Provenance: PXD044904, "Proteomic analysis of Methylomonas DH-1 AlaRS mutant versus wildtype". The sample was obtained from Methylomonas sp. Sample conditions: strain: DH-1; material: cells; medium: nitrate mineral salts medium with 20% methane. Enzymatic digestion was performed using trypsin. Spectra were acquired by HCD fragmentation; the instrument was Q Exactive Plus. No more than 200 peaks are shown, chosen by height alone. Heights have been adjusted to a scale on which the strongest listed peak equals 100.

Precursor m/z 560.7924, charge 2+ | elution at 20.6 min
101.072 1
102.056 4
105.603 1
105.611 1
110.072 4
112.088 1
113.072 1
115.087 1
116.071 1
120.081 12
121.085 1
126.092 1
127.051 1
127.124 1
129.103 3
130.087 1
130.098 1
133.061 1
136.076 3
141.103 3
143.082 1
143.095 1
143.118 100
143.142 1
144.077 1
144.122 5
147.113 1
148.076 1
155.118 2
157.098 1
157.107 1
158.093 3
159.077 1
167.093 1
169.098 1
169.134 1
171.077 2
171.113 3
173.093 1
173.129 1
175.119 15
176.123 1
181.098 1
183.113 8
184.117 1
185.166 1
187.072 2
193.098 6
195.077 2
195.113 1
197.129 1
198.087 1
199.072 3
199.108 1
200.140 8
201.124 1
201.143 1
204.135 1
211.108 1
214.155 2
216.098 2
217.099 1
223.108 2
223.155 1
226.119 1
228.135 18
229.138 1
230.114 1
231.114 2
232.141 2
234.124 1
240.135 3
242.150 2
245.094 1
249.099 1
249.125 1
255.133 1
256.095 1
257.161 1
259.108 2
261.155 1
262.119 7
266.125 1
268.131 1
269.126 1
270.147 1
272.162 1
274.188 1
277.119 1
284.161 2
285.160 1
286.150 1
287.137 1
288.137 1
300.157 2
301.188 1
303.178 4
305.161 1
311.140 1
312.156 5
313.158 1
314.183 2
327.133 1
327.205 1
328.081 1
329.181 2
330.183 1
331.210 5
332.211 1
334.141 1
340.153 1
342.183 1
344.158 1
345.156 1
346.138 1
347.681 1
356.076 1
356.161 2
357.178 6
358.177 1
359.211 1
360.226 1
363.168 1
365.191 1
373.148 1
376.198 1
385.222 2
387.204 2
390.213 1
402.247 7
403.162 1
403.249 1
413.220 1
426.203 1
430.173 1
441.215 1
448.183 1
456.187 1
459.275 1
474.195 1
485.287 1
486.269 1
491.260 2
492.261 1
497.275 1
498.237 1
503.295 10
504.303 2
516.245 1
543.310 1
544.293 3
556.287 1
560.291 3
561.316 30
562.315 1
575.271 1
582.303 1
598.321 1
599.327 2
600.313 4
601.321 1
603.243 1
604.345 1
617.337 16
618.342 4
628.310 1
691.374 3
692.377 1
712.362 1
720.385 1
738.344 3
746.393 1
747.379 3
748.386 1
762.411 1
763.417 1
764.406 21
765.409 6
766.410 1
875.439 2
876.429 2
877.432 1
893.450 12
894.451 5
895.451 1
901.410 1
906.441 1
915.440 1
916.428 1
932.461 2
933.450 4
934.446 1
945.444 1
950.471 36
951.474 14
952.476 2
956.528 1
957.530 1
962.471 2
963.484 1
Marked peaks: 175.12 -> y1 | 274.19 -> y2 | 331.21 -> y3 | 402.25 -> y4 | 503.30 -> y5 | 617.34 -> y6 | 764.41 -> y7 | 893.45 -> y8 | 950.47 -> y9 | 171.11 -> b1 | 228.14 -> b2 | 357.18 -> b3 | 158.09 -> y1-NH3 | 257.16 -> y2-NH3 | 314.18 -> y3-NH3 | 385.22 -> y4-NH3 | 485.29 -> y5-H2O | 486.27 -> y5-NH3 | 599.33 -> y6-H2O | 600.31 -> y6-NH3 | 746.39 -> y7-H2O | 747.38 -> y7-NH3 | 875.44 -> y8-H2O | 876.43 -> y8-NH3 | 932.46 -> y9-H2O | 933.45 -> y9-NH3 | 143.12 -> a1 | 200.14 -> a2 | 329.18 -> a3 | 129.10 -> int(GV-CO) | 157.10 -> int(GV) | 159.08 -> int(GE-CO) | 173.09 -> int(TA) | 187.07 -> int(GE) | 198.09 -> int(NT-H2O) | 216.10 -> int(NT) | 230.11 -> int(TAG) | 234.12 -> int(FN-CO) | 249.13 -> int(EF-CO) | 259.11 -> int(EF-H2O) | 262.12 -> int(FN) | 269.13 -> int(NTA-H2O) | 277.12 -> int(EF) | 287.14 -> int(NTA) | 334.14 -> int(GEF) | 344.16 -> int(NTAG) | 345.16 -> int(FNT-H2O) | 363.17 -> int(FNT) | 448.18 -> int(GEFN) | 102.06 -> imm E | 112.09 -> imm R-NH3 | 120.08 -> imm F | 121.09 -> imm F isotope | 144.12 -> a1 isotope | 176.12 -> y1 isotope | 201.14 -> a2 isotope | 229.14 -> b2 isotope | 330.18 -> a3 isotope | 332.21 -> y3 isotope | 403.25 -> y4 isotope | 504.30 -> y5 isotope | 601.32 -> y6-NH3 isotope | 618.34 -> y6 isotope | 748.39 -> y7-NH3 isotope | 765.41 -> y7 isotope | 766.41 -> y7 2nd isotope | 877.43 -> y8-NH3 isotope | 894.45 -> y8 isotope | 895.45 -> y8 2nd isotope | 934.45 -> y9-NH3 isotope | 951.47 -> y9 isotope | 952.48 -> y9 2nd isotope
Top hit: (cam)-LGEFNTAGVR
Probability correct: 80%
Measured neutral mass: 1119.570 Da